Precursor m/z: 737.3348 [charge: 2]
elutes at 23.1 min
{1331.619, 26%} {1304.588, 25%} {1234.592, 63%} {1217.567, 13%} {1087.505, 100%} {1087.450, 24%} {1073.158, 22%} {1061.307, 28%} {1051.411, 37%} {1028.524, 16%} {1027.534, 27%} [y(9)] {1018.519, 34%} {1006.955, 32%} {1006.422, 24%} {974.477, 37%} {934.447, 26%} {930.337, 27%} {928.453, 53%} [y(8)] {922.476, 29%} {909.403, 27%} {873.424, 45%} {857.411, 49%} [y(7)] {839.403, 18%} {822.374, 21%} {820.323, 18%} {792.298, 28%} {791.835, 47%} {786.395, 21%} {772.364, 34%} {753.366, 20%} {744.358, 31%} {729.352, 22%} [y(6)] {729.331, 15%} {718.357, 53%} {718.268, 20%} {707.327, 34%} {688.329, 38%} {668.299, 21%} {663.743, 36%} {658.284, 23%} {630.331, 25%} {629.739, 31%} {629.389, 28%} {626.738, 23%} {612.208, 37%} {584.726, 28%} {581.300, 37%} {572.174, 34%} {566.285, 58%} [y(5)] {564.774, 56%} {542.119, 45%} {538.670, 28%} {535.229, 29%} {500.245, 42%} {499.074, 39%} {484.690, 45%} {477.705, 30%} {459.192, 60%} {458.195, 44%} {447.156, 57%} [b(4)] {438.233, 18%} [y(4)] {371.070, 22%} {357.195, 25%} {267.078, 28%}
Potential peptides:
#1 MGEEVAQYQGAYK (90%)
PTMs: none
Calculated monoisotopic mass: 1472.6606 Da
Precursor error: -3.8 ppm
From protein: Pyruvate dehydrogenase E1 component subunit beta (CCNA_01800, A0A0H3C950)
Residues: 151-163
Taxon: Caulobacter vibrioides
Neutral mass: 1472.655 Da
Cleavage: one end was not made by the enzyme

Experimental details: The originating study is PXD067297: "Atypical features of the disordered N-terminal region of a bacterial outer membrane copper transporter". The sample was sourced from Caulobacter vibrioides NA1000. Sample details: strain: NA1000; medium: PYE. Protein cleavage by trypsin. Instrument = timsTOF Pro.